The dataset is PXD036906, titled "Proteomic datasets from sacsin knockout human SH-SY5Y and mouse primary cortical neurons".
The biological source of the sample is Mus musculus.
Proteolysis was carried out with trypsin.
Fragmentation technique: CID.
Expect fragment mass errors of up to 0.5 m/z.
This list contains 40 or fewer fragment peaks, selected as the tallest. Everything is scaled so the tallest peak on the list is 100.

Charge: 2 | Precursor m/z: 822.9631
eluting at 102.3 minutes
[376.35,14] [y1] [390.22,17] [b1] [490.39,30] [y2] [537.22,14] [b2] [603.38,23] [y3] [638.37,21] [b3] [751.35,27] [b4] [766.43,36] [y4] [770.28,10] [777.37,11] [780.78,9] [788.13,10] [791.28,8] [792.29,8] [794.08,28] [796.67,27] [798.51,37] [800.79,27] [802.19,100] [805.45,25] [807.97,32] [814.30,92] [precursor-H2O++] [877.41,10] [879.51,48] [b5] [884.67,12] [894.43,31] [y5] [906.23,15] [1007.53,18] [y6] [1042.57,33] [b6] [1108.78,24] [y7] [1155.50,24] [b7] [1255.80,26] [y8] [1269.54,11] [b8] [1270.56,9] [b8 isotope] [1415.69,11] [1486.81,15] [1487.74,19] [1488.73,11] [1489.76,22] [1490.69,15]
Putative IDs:
1. (tmt)-C(cam)FTLQYLNK(tmt) [almost certain, 99%]
Molecular formula: C70[13C]8H123N15[15N]2O19S
Mass error: +0.3 ppm
Share of listed intensity explained: 52%
Source protein: Microtubule-associated protein 1B (Map1b, P14873)
Protein's organism: Mus musculus